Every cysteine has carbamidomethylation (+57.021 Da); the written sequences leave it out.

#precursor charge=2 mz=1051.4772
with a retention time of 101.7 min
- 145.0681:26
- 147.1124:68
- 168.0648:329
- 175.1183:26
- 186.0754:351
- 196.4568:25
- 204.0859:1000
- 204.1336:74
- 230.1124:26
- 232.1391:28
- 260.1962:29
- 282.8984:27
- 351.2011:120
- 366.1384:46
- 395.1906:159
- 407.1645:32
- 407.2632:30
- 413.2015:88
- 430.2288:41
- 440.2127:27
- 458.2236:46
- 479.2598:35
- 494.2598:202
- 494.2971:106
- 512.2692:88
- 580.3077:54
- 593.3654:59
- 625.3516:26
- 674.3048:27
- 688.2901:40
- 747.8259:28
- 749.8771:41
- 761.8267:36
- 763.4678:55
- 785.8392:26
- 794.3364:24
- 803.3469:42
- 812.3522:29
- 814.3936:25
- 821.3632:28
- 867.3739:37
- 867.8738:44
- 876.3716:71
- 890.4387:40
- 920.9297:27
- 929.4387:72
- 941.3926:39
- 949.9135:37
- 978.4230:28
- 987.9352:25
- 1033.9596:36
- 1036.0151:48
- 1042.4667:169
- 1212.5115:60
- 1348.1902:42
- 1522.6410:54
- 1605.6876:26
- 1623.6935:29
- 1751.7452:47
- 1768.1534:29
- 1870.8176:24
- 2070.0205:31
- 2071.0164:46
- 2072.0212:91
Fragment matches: 147.1124 = y1 | 204.1336 = y2 | 351.2011 = y3 | 479.2598 = y4 | 580.3077 = y5 | 688.2901 = b11^2 | 749.8771 = y12^2 | 761.8267 = b12^2 | 803.3469 = b13-18^2 | 812.3522 = b13^2 | 814.3936 = y13^2 | 867.3739 = b14-18^2 | 867.8738 = b14-18^2 iso1 | 876.3716 = b14^2 | 890.4387 = y7 | 920.9297 = y15-17^2 | 929.4387 = y15^2 | 949.9135 = b15^2 | 978.4230 = b16^2 | 1042.4667 = parent-18^2 | 1212.5115 = b10 | 1522.6410 = b12 | 1605.6876 = b13-18 | 1623.6935 = b13 | 1751.7452 = b14
ID: EDTEESHLRDYFTQFGK 0.99
Mods: none; Precursor error: +0.5 ppm; Share of listed intensity explained: 28%; Bond coverage: 10 of 16; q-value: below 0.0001; Protein: Heterogeneous nuclear ribonucleoprotein A1b (HNRNPA1L2, A0A671X7L2); Residues: 113-129; Order taken from the database: E1-D2, T3-E4, S6-D10

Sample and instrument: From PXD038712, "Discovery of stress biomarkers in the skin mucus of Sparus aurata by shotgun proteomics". In terms of species, the sample is from Sparus aurata. Sample conditions: material: skin mucus; treatment: hypoxia. Proteolysis was carried out with trypsin. The experiment used Q Exactive as its mass spectrometer.